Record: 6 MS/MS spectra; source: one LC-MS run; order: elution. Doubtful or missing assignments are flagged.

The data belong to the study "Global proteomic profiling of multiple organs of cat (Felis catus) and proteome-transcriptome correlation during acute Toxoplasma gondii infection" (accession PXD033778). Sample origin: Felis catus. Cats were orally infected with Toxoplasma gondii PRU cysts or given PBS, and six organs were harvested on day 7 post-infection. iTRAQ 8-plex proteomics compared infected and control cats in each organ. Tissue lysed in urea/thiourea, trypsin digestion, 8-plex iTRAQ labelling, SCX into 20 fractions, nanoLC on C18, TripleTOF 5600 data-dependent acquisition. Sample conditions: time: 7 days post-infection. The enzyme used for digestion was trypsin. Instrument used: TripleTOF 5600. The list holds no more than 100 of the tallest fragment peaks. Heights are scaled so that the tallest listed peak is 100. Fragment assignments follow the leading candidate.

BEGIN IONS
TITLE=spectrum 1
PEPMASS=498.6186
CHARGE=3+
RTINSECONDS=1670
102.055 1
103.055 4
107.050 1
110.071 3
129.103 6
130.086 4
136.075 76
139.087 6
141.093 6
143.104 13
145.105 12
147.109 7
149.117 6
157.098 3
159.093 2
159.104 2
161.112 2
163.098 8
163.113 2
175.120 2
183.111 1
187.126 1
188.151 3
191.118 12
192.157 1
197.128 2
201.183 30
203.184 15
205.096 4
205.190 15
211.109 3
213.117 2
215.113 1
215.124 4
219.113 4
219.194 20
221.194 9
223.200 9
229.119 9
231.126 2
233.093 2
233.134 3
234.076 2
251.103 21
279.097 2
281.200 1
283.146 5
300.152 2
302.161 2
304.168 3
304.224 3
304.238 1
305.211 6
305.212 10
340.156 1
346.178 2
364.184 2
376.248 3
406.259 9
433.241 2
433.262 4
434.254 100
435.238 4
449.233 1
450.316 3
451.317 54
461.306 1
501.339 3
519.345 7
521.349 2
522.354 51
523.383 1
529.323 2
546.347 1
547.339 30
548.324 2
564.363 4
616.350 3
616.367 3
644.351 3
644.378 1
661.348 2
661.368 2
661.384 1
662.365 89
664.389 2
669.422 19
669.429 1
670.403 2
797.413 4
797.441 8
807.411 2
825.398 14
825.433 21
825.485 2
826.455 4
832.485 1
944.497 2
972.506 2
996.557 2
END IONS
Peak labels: 451.317 -> y1; 522.354 -> y2; 669.422 -> y3; 832.485 -> y4; 434.254 -> b1; 547.339 -> b2; 662.365 -> b3; 825.433 -> b4; 529.323 -> b2-H2O; 644.351 -> b3-H2O; 807.411 -> b4-H2O; 406.259 -> a1; 519.345 -> a2; 191.118 -> int(FA-CO); 219.113 -> int(FA); 229.119 -> int(LD); 251.103 -> int(DY-CO); 279.097 -> int(DY); 102.055 -> Imm-E; 136.075 -> Imm-Y; 305.212 -> intact tag
Peptide matches:
1) [+304.2054]-ELDYFAK[+304.2054] 0.45
2) [+304.2054]-ELYDFAK[+304.2054] 0.30
Observed mass: 1492.834 Da

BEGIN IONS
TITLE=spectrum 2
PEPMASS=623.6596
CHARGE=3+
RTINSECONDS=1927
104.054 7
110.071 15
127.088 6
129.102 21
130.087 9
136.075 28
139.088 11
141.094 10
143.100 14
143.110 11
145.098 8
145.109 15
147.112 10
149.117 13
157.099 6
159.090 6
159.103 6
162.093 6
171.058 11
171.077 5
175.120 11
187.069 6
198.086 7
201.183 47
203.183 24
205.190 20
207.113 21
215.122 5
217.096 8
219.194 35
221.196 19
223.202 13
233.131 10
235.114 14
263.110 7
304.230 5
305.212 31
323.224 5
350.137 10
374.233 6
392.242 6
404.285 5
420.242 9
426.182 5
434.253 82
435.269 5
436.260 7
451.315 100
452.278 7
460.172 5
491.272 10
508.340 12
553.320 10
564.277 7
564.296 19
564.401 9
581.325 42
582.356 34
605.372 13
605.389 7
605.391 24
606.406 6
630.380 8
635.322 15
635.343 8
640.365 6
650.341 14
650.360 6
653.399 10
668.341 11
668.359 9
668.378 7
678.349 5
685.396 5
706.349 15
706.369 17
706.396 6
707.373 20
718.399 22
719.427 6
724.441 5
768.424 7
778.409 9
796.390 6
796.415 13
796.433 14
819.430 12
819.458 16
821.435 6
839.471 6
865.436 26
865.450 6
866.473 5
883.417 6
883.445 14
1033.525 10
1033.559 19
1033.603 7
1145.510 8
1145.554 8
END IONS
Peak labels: 451.315 -> y1; 582.356 -> y2; 653.399 -> y3; 724.441 -> y4; 839.471 -> y5; 434.253 -> b1; 581.325 -> b2; 668.359 -> b3; 796.415 -> b4; 883.445 -> b5; 1145.554 -> b7; 821.435 -> y5-H2O; 650.341 -> b3-H2O; 778.409 -> b4-H2O; 865.436 -> b5-H2O; 553.320 -> a2; 640.365 -> a3; 768.424 -> a4; 350.137 -> int(SFD); 104.054 -> Imm-M; 305.212 -> intact tag
Peptide matches:
1) [+304.2054]-EFSQSFDAAMK[+304.2054] 0.99
Mods: an iTRAQ 8-plex tag on the N-terminus and an iTRAQ 8-plex tag on K11
Calculated mass: 1867.9600 Da
Mass error: -1.6 ppm
Observed mass: 1867.957 Da

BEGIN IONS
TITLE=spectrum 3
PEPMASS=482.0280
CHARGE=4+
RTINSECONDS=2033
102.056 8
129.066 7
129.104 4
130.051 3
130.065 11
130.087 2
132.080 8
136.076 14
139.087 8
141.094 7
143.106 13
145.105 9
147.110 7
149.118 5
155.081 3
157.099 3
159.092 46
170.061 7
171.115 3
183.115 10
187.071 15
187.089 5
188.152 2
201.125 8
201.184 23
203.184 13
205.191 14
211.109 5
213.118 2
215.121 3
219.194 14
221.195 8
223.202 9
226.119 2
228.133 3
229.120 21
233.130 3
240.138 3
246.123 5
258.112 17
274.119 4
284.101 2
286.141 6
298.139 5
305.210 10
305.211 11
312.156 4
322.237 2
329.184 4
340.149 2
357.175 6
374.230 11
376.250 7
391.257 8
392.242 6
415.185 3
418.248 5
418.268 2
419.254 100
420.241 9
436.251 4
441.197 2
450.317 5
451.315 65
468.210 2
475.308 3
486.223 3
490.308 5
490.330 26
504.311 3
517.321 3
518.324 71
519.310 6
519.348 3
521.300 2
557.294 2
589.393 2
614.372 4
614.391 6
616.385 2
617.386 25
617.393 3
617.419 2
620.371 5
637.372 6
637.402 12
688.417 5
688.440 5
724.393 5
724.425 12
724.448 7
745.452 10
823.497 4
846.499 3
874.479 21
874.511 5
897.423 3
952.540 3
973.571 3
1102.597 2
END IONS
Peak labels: 451.315 -> y1; 637.402 -> y2; 724.425 -> y3; 823.497 -> y4; 952.540 -> y5; 419.254 -> b1; 518.324 -> b2; 617.393 -> b3; 688.440 -> b4; 745.452 -> b5; 874.479 -> b6; 973.571 -> b7; 1102.597 -> b8; 620.371 -> y2-NH3; 391.257 -> a1; 490.330 -> a2; 589.393 -> a3; 846.499 -> a6; 129.066 -> int(AG); 171.115 -> int(VA); 187.071 -> int(GE); 201.125 -> int(EV-CO); 211.109 -> int(EV-H2O); 228.133 -> int(VAG); 229.120 -> int(EV); 246.123 -> int(SW-CO); 274.119 -> int(SW); 286.141 -> int(GEV); 357.175 -> int(VAGE); 415.185 -> int(GEVE); 102.056 -> Imm-E; 159.092 -> Imm-W; 305.211 -> intact tag
Peptide matches:
1) [+304.2054]-NVVAGEVEVSWK[+304.2054] 0.99
Mods: an iTRAQ 8-plex tag on the N-terminus and an iTRAQ 8-plex tag on K12
Calculated mass: 1924.0879 Da
Mass error: -2.6 ppm
Observed mass: 1924.083 Da

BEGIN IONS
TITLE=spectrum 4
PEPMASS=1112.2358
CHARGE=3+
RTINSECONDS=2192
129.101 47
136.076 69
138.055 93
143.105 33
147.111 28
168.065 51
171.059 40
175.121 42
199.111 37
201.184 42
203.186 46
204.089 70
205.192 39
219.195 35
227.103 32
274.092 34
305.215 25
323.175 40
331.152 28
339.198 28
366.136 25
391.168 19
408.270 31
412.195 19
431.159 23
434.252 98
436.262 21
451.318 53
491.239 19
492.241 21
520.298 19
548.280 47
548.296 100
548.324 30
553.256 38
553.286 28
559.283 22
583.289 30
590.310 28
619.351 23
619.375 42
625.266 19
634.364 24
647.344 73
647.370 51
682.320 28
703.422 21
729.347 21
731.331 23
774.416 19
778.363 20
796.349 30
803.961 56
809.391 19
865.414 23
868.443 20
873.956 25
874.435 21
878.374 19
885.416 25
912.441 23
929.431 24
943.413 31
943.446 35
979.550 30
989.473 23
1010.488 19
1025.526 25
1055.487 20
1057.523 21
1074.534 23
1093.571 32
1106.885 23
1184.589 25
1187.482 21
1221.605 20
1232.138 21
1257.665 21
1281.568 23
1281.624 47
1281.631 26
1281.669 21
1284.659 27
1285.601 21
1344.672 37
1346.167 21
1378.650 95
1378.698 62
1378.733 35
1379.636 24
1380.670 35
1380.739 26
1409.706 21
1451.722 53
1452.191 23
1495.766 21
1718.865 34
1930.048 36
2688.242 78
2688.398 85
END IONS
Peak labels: 175.121 -> y1; 553.286 -> y4; 682.320 -> y5; 796.349 -> y6; 943.413 -> y7; 1184.589 -> y9; 1281.624 -> y10; 1378.698 -> y11; 1344.672 -> y23²⁺; 434.252 -> b1; 548.296 -> b2; 647.370 -> b3; 1257.665 -> b8; 873.956 -> b13²⁺; 778.363 -> y6-H2O; 865.414 -> b13-NH3²⁺; 520.298 -> a2; 619.375 -> a3; 323.175 -> int(PPQ); 436.262 -> int(LPPQ); 136.076 -> Imm-Y; 305.215 -> intact tag
Peptide matches:
1) [+304.2054]-ENVPENNRPATGYPLPPQIFNESQYR 0.90
Mods: an iTRAQ 8-plex tag on the N-terminus
Calculated mass: 3333.6685 Da
Mass error: +5.1 ppm
Observed mass: 3333.686 Da

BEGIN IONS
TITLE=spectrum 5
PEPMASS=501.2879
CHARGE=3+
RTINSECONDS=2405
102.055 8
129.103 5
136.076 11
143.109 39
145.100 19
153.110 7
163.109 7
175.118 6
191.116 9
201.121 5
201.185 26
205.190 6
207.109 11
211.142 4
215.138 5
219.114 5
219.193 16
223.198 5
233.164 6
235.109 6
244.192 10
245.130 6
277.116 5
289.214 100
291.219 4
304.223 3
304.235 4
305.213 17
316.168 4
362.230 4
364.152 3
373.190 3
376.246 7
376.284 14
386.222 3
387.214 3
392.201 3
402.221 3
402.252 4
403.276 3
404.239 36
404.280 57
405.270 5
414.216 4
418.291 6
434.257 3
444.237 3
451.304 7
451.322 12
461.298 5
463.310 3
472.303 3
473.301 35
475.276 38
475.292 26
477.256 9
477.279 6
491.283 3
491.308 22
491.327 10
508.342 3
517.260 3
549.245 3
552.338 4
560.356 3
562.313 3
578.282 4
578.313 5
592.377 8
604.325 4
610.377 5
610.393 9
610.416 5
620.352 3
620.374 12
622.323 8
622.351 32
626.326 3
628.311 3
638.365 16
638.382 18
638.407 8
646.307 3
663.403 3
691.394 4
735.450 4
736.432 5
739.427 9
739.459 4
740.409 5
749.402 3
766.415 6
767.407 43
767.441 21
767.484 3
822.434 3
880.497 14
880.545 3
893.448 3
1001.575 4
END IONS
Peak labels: 451.322 -> y1; 880.497 -> y6; 418.291 -> b1; 622.351 -> b3; 766.415 -> b5; 620.352 -> y3-NH3; 305.213 -> intact tag
Peptide matches:
1) [+304.2054]-IM[+15.9949]GGSVDAK[+304.2054] 0.75
Observed mass: 1500.842 Da

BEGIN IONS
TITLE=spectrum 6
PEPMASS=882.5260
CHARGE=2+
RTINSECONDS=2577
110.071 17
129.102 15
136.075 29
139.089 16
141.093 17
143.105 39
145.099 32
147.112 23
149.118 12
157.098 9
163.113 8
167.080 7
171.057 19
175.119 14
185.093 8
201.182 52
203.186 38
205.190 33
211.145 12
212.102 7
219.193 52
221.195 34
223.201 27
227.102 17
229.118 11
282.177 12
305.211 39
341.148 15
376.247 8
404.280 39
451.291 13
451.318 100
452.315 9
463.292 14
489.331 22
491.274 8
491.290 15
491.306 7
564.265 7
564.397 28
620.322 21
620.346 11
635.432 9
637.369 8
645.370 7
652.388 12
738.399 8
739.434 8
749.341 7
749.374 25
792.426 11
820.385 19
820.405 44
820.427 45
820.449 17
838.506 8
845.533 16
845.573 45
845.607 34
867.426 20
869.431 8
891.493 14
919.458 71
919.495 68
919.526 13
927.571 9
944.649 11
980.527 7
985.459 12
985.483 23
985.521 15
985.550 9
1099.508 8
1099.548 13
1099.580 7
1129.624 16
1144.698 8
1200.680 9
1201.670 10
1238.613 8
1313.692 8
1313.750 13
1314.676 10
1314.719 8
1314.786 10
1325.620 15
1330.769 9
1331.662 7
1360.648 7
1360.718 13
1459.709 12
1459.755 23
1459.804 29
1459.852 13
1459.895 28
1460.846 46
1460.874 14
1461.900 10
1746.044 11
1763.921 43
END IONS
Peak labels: 451.318 -> y1; 564.397 -> y2; 635.432 -> y3; 845.573 -> y5; 944.649 -> y6; 491.290 -> b1; 620.346 -> b2; 749.374 -> b3; 820.405 -> b4; 919.495 -> b5; 1129.624 -> b7; 1200.680 -> b8; 1313.750 -> b9; 463.292 -> a1; 891.493 -> a5; 305.211 -> intact tag
Peptide matches:
1) [+304.2054]-WEEAVPLALK[+304.2054] 0.99
Mods: an iTRAQ 8-plex tag on the N-terminus and an iTRAQ 8-plex tag on K10
Calculated mass: 1763.0443 Da
Mass error: -3.9 ppm
Observed mass: 1763.037 Da